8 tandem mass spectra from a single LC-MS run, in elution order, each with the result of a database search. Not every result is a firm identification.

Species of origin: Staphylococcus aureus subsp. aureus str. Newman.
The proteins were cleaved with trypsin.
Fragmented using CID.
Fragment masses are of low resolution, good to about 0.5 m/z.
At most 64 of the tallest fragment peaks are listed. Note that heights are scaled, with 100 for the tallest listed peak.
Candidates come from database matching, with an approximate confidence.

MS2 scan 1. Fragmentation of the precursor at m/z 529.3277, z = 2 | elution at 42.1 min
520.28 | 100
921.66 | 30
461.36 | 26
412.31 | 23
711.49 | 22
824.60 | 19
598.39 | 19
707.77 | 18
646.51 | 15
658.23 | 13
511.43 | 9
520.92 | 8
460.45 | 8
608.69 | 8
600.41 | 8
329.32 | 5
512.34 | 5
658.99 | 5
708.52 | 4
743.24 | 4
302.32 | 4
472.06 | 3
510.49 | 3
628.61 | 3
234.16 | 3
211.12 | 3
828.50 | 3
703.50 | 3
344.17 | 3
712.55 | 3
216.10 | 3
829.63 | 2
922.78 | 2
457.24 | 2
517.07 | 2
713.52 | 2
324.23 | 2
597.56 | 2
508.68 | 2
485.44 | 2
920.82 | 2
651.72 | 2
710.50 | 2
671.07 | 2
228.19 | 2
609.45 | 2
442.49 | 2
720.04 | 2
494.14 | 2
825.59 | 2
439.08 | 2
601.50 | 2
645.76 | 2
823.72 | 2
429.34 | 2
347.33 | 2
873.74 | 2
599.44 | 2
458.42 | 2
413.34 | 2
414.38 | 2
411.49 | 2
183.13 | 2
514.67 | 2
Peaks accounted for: prec-H2O^2+ = 520.28, y9 = 921.66, y9^2+ = 461.36, y4 = 412.31, y7 = 711.49, y8 = 824.60, y6 = 598.39, b6 = 646.51, b4 = 460.45, b3-H2O = 329.32, b6-H2O = 628.61, b2 = 234.16, b7 = 703.50, y7 isotope = 712.55, y9 isotope = 922.78, y8 isotope = 825.59, y6 isotope = 599.44, y4 isotope = 413.34
Hits:
1. K(+8)PLIADGGIR(+10) - 99%
Molecular formula: C34[13C]12H82N8[15N]6O13; Precursor mass error: -0.2 ppm; Cleavages seen: 6 of 9; Residues the ladder does not order: A5-D6, G8-R10

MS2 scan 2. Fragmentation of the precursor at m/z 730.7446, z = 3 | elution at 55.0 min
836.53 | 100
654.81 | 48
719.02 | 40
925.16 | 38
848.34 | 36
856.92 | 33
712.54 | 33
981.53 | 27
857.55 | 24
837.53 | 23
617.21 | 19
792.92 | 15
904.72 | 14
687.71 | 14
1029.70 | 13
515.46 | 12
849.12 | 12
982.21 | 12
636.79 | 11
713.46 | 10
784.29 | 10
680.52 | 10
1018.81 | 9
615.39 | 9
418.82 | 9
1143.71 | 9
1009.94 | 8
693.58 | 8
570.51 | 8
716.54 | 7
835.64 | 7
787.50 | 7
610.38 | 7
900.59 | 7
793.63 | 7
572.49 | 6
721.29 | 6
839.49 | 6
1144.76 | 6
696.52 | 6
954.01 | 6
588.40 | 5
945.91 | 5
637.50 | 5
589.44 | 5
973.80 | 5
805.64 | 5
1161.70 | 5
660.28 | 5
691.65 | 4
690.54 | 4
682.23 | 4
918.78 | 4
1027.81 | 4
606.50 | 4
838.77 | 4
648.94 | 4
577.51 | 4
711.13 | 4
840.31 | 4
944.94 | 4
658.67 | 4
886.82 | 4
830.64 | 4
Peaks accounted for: y7 = 836.53, y17^3+ = 654.81, y16^2+ = 925.16, b15^2+ = 848.34, y15^2+ = 856.92, y17^2+ = 981.53, y7 isotope = 837.53, y16^3+ = 617.21, y14^2+ = 792.92, b16^2+ = 904.72, y9 = 1029.70, y9^2+ = 515.46, y11^2+ or b17^3+ = 636.79, b18^2+ = 1018.81, y7^2+ = 418.82, b10-H2O = 1143.71, y12^2+ = 693.58, b7-H2O = 787.50, y5 = 610.38, b8-H2O = 900.59, b10-H2O isotope = 1144.76, b17^2+ = 954.01, b5-H2O = 588.40, b7 = 805.64, b10 = 1161.70, b5 = 606.50
Hits:
1. EVLK(+8)QQALNEGK(+8)PENIVEK(+8) - 99%
Molecular formula: C76[13C]18H160N20[15N]6O32; Precursor mass error: +0.1 ppm; Cleavages seen: 12 of 18; Residues the ladder does not order: E1-V2, Q6-A7, L8-E10, G11-K12, P13-E14

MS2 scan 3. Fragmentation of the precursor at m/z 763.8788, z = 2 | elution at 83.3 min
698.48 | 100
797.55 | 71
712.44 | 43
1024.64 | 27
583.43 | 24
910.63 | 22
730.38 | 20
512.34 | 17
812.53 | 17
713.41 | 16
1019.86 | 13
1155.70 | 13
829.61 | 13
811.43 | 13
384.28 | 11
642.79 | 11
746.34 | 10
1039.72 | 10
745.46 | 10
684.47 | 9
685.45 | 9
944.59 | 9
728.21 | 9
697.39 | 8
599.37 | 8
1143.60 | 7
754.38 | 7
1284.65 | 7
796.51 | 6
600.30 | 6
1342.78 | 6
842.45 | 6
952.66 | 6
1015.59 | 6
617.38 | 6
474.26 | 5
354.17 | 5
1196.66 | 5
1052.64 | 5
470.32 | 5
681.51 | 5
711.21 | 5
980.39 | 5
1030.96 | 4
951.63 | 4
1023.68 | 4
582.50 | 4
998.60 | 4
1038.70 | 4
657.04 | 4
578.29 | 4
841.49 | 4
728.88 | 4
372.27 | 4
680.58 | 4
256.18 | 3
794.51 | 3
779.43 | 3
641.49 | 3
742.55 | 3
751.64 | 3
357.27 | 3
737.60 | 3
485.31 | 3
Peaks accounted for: y6 = 698.48, y7 = 797.55, b6-H2O = 712.44, y9 = 1024.64, y5 = 583.43, y8 = 910.63, b6 = 730.38, y4 = 512.34, b7-NH3 = 812.53, y10 = 1155.70, b7 = 829.61, b7-H2O = 811.43, y3 = 384.28, y11^2+ = 642.79, b8 = 944.59, b5-H2O = 599.37, b10 = 1143.60, y11 = 1284.65, b12 = 1342.78, b9 = 1015.59, b5 = 617.38, y6-NH3 = 681.51, b9-NH3 = 998.60, b3 = 372.27, y6-H2O = 680.58, y2 = 256.18, y7-H2O = 779.43, b4-H2O = 485.31
Hits:
1. EIEMNLVDAQQAR(+10) - 99%
Molecular formula: C56[13C]6H105N15[15N]4O23S; Precursor mass error: -0.2 ppm; Cleavages seen: 11 of 12; Residues the ladder does not order: E1-I2

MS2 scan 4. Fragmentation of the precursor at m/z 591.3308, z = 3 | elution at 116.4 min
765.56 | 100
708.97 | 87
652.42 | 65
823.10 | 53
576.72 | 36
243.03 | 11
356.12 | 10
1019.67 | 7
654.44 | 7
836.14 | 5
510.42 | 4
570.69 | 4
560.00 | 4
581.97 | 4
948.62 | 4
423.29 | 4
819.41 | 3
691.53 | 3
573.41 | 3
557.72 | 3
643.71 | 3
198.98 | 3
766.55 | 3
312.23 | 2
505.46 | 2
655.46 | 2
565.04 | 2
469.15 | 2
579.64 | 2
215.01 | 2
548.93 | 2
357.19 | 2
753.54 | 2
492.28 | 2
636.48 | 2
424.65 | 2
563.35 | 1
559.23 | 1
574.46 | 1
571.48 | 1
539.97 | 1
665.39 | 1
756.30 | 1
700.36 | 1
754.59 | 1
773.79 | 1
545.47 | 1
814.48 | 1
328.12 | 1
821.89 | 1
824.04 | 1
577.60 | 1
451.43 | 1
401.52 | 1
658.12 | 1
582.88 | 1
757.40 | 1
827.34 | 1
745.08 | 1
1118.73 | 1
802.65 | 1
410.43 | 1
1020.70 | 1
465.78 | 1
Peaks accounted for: no assignments
Hits: no reliable match

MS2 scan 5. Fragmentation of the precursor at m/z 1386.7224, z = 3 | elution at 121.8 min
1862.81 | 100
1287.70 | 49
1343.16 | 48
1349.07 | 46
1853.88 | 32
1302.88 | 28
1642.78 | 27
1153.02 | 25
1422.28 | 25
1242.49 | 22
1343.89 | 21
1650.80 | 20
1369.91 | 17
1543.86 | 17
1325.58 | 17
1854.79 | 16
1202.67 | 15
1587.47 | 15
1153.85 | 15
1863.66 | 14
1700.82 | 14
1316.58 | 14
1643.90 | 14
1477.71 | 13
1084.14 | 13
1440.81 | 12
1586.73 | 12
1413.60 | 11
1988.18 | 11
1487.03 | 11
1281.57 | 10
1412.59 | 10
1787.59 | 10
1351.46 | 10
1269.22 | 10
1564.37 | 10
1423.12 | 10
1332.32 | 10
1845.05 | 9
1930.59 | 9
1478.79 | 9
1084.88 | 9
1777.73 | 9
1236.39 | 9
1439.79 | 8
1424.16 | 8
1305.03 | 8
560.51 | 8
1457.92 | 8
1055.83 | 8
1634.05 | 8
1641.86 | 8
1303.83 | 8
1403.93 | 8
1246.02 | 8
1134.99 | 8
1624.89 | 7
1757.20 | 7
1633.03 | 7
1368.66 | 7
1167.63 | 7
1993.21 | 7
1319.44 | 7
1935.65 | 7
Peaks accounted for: y26^2+ = 1343.16, b16 = 1642.78, y22^2+ = 1153.02, y32^2+ = 1650.80, b39^3+ = 1325.58, b12 = 1316.58, b16 isotope = 1643.90, y21^2+ = 1084.14, y31^2+ = 1586.73, y28-H2O^2+ = 1412.59, y13 = 1439.79, y20^2+ = 1055.83, b16-H2O = 1624.89
Hits:
1. DAIK(+8)PNLVQSIEGTPALVHGGPFANIAHGC(cam)NSILATETAR(+10) - 90%
Molecular formula: C168[13C]12H291N47[15N]6O57S; Precursor mass error: +0.2 ppm; Cleavages seen: 10 of 39; Residues the ladder does not order: D1-V8, S10-E12, G13-T14, P15-A16, L17-V18, G21-A27, H28-A39

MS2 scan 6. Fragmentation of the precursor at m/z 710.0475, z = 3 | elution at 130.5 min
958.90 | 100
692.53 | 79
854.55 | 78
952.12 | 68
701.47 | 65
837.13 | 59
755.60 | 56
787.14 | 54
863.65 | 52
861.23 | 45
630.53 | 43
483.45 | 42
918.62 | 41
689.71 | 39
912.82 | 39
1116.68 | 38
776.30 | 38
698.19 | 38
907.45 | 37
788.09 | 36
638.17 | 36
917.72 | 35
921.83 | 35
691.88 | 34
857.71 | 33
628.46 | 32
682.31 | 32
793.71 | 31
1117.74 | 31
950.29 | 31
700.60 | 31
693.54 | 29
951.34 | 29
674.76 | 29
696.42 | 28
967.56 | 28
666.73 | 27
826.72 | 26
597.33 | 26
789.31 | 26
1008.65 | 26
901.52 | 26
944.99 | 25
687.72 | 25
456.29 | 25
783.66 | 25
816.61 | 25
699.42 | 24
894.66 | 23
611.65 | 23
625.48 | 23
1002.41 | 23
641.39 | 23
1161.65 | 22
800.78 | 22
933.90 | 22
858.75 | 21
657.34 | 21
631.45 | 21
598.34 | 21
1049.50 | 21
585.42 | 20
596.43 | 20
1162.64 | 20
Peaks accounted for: y8 = 854.55, b16^2+ = 837.13, y7 = 755.60, b12^2+ = 638.17, y13^2+ = 691.88, y16^2+ = 857.71, y15^2+ = 793.71, y9 = 967.56, b13^2+ = 687.72, y4 = 456.29, y6 = 641.39, b11 = 1161.65, b11 isotope = 1162.64
Hits:
1. EVVSQFGSLDVLVNNAGITR(+10) - 90%
Molecular formula: C86[13C]6H152N22[15N]4O31; Precursor mass error: +0.3 ppm; Cleavages seen: 8 of 19; Residues the ladder does not order: E1-S4, F6-G7, S8-V11, N15-A16, G17-R20

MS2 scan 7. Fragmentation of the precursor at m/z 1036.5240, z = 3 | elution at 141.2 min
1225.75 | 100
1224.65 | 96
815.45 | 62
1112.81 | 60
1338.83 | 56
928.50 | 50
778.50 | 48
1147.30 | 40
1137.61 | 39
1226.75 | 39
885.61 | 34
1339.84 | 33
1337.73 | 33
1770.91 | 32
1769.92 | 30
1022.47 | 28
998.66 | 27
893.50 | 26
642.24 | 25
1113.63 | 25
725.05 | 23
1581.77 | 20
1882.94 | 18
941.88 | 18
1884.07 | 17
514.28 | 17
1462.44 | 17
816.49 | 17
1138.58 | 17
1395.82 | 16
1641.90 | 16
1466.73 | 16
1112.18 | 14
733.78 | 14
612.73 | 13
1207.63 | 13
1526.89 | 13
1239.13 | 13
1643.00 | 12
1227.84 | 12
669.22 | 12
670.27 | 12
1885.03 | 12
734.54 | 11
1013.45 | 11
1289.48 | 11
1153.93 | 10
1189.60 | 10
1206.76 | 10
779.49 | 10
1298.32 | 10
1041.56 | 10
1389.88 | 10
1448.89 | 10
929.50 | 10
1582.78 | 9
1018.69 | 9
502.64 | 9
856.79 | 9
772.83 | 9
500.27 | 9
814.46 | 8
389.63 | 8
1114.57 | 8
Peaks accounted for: b10 = 1225.75, y10 = 1224.65, b6 = 815.45, b9 = 1112.81, b11 = 1338.83, b7 = 928.50, y6 = 778.50, y20^2+ = 1147.30, y9 = 1137.61, b10 isotope = 1226.75, y15^2+ = 885.61, b11 isotope = 1339.84, y11 = 1337.73, y15 = 1769.92, y8 = 1022.47, y17^2+ = 998.66, y7 = 893.50, b9 isotope = 1113.63, y13 = 1581.77, y16 = 1882.94, y4 = 514.28, b25^2+ = 1462.44, b6 isotope = 816.49, y9 isotope = 1138.58, b12 = 1395.82, b14 = 1641.90, y12 = 1466.73, y10-NH3 or b10-H2O = 1207.63, b13 = 1526.89, b14 isotope = 1643.00, y6 isotope = 779.49, b8 = 1041.56, y24^2+ = 1389.88, b7 isotope = 929.50, y13 isotope = 1582.78, y14^2+ = 856.79
Hits:
1. YR(+10)ELQDIIAILGMDELSDEDK(+8)QTVER(+10) - 99%
Molecular formula: C113[13C]18H215N25[15N]10O48S; Precursor mass error: +0.5 ppm; Cleavages seen: 18 of 25; Residues the ladder does not order: Y1-R2, E3-D6, K21-Q22, T23-E25

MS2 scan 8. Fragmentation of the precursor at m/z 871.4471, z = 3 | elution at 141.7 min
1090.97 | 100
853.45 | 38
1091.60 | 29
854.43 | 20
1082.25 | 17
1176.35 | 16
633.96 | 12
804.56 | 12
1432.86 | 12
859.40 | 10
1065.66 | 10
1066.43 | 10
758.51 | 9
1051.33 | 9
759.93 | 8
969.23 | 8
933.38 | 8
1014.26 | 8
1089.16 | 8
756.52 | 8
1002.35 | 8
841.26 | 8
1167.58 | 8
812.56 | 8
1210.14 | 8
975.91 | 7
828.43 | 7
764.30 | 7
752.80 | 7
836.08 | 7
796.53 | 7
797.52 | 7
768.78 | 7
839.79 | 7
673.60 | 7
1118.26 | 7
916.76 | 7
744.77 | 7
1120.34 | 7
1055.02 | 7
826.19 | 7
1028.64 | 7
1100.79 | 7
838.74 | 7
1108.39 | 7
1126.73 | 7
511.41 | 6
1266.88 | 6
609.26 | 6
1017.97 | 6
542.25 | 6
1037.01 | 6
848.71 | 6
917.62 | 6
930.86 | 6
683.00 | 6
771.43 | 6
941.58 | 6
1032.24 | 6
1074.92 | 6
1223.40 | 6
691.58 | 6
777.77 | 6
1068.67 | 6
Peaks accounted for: y22^2+ = 1176.35, y12^2+ = 633.96, b7 = 828.43, y21^2+ = 1120.34, y12 = 1266.88, y18^2+ = 941.58, y13^2+ = 691.58
Hits:
1. FLILDEPTNGMDPDGSIDVLTTIK(+8) - 70%
2. none of these - 30%